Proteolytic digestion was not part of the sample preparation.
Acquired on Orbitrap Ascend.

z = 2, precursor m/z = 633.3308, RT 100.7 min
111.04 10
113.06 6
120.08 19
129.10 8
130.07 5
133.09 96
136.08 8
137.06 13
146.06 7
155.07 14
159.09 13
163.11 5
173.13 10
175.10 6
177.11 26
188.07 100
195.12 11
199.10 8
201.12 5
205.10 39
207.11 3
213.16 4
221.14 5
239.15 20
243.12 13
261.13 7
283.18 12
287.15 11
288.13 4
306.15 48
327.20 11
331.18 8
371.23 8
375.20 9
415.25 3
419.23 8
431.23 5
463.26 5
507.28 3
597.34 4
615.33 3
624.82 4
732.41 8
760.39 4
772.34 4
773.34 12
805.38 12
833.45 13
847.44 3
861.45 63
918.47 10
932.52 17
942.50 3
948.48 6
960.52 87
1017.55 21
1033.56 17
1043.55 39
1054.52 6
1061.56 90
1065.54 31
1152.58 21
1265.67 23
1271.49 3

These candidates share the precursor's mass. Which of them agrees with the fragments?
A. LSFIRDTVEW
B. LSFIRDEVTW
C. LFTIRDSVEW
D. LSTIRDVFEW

B, LSFIRDEVTW.

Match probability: 99%
Identified fragments: 205.10: y1; 306.15: y2; 805.38: y6; 918.47: y7; 1065.54: y8; 1152.58: y9; 201.12: b2; 732.41: b6; 861.45: b7; 431.23: b7^2; 960.52: b8; 1061.56: b9; 288.13: y2-18; 942.50: b8-18; 1043.55: b9-18; 173.13: a2; 833.45: a7; 932.52: a8; 1033.56: a9; 624.82: precursor-17^2; 120.08: immonium F; 159.09: immonium W